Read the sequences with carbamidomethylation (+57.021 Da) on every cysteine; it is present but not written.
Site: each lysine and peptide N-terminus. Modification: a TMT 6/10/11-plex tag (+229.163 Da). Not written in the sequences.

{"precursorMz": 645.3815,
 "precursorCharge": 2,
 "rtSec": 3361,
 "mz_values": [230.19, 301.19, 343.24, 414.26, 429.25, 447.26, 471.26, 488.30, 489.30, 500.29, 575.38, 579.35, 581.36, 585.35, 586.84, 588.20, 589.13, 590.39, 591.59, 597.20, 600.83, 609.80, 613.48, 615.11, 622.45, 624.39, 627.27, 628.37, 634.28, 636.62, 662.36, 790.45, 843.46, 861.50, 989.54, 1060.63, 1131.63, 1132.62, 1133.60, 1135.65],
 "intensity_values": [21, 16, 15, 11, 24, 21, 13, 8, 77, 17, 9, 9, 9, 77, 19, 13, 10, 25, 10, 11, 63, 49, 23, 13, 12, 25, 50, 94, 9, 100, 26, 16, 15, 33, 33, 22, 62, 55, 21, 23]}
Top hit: AQAQSQKA
Reliability: very high, 99%
Monoisotopic mass: 1288.7505 Da; Precursor mass error: -1.6 ppm; Cleavages seen: 7 of 7; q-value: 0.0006; Observed mass: 1288.748 Da
Assigned peaks:
301.19  b1
429.25  b2
447.26  y2
500.29  b3
575.38  y3
600.83  b7^2+
628.37  b4
636.62  prec-H2O^2+
662.36  y4
790.45  y5
843.46  b6
861.50  y6
989.54  y7

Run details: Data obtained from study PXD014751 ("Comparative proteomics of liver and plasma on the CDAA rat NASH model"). Sample origin: Rattus norvegicus. The sample: strain: Han Wistar (RjHan:WI); time: 12 weeks on diet; diet: CDAA and CSAA animals mixed in one TMT plex. The digesting enzyme was trypsin. Fragmentation was carried out by CID, with Orbitrap Fusion Lumos as the instrument. The fragment scans are low resolution (about ±0.5 m/z).